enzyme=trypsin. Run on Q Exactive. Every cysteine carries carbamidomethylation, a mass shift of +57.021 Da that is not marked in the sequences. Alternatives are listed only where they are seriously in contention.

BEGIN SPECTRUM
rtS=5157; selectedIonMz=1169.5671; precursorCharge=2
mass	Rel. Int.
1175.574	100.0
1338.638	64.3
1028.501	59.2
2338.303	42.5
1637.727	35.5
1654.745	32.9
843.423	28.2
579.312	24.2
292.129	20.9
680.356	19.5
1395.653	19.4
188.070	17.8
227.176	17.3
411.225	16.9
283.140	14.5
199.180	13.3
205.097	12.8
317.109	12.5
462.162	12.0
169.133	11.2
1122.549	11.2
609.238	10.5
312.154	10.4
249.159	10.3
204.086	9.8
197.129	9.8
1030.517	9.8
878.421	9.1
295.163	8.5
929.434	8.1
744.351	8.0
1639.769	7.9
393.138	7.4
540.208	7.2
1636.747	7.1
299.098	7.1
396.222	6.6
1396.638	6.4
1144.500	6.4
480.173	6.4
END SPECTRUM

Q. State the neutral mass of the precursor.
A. Result 2337.120 Da; calc: (m/z − 1.00728) × 2.

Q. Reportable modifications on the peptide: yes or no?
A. No.

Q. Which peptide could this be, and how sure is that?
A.
  VPVDPATYGQFYGGDSYIILY (secure)

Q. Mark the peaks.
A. 169.13 a2; 197.13 b2; 199.18 internal II-CO; 227.18 internal II; 295.16 y2; 312.15 internal PVD; 317.11 internal GGDS; 393.14 internal YGGD; 411.23 b4; 579.31 b6; 680.36 b7; 843.42 b8; 1028.50 b10; 1175.57 b11; 1338.64 b12; 1395.65 b13; 1636.75 b16-H2O; 1637.73 b16-NH3; 1654.75 b16

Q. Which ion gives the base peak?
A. m/z 1175.574 is labelled b11, which refers to the first 11 residues (VPVDPATYGQF), charge 1+.